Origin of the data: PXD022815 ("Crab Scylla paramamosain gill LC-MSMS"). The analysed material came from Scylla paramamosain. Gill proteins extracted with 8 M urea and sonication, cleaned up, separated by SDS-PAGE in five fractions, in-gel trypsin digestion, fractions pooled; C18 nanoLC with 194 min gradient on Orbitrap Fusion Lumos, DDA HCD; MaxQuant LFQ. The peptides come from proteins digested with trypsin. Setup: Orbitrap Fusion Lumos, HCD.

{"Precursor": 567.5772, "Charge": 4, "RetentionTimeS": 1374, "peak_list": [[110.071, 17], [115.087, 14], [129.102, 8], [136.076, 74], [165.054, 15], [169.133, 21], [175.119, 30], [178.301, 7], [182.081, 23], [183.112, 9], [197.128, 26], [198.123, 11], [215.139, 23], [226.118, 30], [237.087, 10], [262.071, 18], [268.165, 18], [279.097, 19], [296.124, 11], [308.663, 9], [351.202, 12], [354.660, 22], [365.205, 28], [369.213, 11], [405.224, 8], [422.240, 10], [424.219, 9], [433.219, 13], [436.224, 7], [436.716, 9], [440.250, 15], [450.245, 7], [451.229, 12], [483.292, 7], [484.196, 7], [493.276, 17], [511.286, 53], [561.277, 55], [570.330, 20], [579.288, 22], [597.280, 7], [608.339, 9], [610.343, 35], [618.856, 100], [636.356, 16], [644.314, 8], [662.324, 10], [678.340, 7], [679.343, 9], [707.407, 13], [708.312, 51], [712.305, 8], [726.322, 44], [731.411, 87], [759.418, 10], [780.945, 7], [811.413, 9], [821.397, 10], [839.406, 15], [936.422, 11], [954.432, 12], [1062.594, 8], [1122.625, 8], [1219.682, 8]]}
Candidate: PVATAAPVVPQPPIHRPVQHR, very strong
Theoretical neutral mass: 2266.2811 Da
Mass error: -0.6 ppm
Matched intensity: 47%
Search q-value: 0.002
Protein match: Uncharacterized protein (O3P69_016774, A0AAW0SZG3)
Organism: Scylla paramamosain
Order taken from the database: P1-V2, P10-Q11, P13-R16, P17-H20
Labelled peaks: 618.856 is y10^2, 731.411 is y12^2, 511.286 is b6, 610.343 is y10-17^2, 175.119 is y1, 226.118 is internal PQ, 197.128 is b2, 169.133 is a2, 570.330 is y9^2, 268.165 is b3, 493.276 is b6-18, 110.071 is imm. H, 636.356 is y5, 440.250 is b5, 707.407 is b8, 351.202 is b4-18, 198.123 is internal PQ-28, 369.213 is b4, 422.240 is b5-18, 608.339 is b7, 1219.682 is y10-17, 1122.625 is y9-17, 780.945 is y13^2, 483.292 is a6